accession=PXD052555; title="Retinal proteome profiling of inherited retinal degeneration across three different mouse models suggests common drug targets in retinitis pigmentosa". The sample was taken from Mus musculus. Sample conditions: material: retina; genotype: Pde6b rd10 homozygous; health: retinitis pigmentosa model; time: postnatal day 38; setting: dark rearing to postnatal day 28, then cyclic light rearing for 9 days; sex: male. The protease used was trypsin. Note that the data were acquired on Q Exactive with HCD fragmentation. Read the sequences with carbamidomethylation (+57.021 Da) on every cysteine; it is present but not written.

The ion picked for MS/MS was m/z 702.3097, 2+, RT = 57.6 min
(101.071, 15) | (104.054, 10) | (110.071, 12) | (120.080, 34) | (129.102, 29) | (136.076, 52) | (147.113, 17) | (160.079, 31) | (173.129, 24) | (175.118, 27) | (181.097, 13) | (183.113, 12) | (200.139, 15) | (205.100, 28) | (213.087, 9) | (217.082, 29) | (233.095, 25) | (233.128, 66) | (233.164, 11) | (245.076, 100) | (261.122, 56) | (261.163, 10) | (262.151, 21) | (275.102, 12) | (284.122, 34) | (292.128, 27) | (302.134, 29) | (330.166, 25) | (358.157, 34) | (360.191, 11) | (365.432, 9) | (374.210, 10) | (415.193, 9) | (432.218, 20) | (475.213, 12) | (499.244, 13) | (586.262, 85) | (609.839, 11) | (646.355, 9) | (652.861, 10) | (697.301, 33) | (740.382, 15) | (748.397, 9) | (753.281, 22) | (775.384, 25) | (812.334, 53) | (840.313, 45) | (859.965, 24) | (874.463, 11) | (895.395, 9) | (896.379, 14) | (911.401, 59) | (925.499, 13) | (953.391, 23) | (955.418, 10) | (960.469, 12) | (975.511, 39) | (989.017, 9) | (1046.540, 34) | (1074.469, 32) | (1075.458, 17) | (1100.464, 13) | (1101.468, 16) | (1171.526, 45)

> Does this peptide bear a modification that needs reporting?
None to report.

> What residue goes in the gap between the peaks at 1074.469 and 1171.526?
The two peaks differ by 97.057; this matches proline (P), residue mass 97.053.

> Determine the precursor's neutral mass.
Taking the proton mass 1.00728 off the m/z and then multiplying by 2 gives 1402.605 Da.

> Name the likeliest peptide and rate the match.
MTPYVDCYAQR
Match confidence: 99%

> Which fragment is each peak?
101.071 = Imm-Q, 104.054 = Imm-M, 136.076 = Imm-Y, 175.118 = y1, 205.100 = a2, 233.095 = b2, 360.191 = internal PYV, 374.210 = y3, 586.262 = y9 2+, 697.301 = y5, 812.334 = y6, 911.401 = y7, 1074.469 = y8, 1171.526 = y9

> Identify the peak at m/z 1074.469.
What appears at m/z 1074.469 is y8, namely the last 8 residues (YVDCYAQR), charge 1+.

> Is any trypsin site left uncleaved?
There are none.

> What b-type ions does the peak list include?
b2.